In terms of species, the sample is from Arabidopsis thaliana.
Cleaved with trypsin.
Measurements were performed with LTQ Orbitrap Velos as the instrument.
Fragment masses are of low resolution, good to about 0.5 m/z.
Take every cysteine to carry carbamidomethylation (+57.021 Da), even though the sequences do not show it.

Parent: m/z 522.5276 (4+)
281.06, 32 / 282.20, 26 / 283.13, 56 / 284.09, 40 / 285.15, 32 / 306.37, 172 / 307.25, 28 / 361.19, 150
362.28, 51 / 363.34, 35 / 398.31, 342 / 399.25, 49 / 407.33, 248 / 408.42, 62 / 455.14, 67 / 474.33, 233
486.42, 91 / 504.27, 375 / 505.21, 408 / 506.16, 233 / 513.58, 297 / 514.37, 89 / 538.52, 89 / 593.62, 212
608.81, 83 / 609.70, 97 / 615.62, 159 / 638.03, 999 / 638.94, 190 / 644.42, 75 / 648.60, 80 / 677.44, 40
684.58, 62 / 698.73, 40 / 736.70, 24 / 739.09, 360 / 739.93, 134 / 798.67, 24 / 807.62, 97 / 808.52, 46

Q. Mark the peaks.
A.
mz,ion
361.19,y2
474.33,y3
306.37,y4²⁺
407.33,y6²⁺
513.58,y8²⁺
615.62,y16³⁺
638.03,b13²⁺
739.09,b15²⁺
807.62,b16²⁺
362.28,y2+i

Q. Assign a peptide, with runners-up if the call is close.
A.
1) GSVAARPIRGPPDSDHIWR, 99%

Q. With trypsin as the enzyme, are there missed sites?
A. 1 altogether: after R9.

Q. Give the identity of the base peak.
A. m/z: 638.03 | Ion: b13²⁺ | Description: the first 13 residues (GSVAARPIRGPPD), charge 2+

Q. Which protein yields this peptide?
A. Flowering time control protein FPA (FPA, Q8LPQ9), residues 424 to 442; it is shared, with other genes numbering 4.

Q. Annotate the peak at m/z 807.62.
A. The peak at m/z 807.62 is the ion b16²⁺, which here means the first 16 residues (GSVAARPIRGPPDSDH), charge 2+.